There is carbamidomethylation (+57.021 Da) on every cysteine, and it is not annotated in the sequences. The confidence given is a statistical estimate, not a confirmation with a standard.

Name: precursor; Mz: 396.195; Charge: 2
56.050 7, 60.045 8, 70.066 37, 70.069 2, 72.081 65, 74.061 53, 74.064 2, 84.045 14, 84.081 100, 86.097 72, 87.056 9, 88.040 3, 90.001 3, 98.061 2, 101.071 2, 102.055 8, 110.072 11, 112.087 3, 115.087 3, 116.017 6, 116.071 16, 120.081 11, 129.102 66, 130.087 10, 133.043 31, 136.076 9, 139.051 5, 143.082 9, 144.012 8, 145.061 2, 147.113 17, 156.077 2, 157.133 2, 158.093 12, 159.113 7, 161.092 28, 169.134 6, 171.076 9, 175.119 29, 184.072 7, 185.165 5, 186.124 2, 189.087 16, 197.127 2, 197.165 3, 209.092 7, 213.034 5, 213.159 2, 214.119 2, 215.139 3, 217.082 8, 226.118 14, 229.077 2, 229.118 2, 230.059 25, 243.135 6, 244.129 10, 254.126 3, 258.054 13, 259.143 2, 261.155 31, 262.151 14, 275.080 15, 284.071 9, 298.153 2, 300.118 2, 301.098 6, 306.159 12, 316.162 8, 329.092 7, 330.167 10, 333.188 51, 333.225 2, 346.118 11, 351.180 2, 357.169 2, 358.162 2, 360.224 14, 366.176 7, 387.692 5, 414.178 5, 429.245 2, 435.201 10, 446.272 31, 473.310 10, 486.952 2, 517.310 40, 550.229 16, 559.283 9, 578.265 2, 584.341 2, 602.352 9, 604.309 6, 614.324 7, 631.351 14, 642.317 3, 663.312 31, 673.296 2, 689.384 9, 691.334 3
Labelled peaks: 74.061 immonium T, 86.097 immonium L/I, 87.056 immonium N, 112.087 immonium R-NH3, 133.043 a1, 158.093 y1-NH3, 175.119 y1, 258.054 b2-NH3, 259.143 y2-NH3, 275.080 b2, 316.162 y3-NH3, 329.092 b3-NH3, 333.188 y3, 346.118 b3, 429.245 y4-NH3, 446.272 y4, 517.310 y5, 614.324 y6-NH3, 631.351 y6
Putative peptide: CNALGTR - near certain
PTMs: only the fixed ones
Calculated mass: 790.3756 Da
Explained intensity: 33%
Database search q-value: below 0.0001
Source protein: Uncharacterized protein (MEDL_55294, A0A8S3UKD8)
Protein's organism: Mytilus edulis
Precursor neutral mass: 790.375 Da

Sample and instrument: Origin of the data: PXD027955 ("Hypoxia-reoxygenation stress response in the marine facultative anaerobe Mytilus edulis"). Sample: Mytilus edulis. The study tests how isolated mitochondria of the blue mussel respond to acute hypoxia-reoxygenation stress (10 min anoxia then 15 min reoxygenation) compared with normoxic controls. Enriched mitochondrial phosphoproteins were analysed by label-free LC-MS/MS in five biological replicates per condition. Sample conditions: material: digestive gland mitochondria; extract: phosphoprotein enrichment; treatment: hypoxia-reoxygenation (10 min anoxia, 15 min reoxygenation). Enzyme: trypsin. The instrument used was Q Exactive.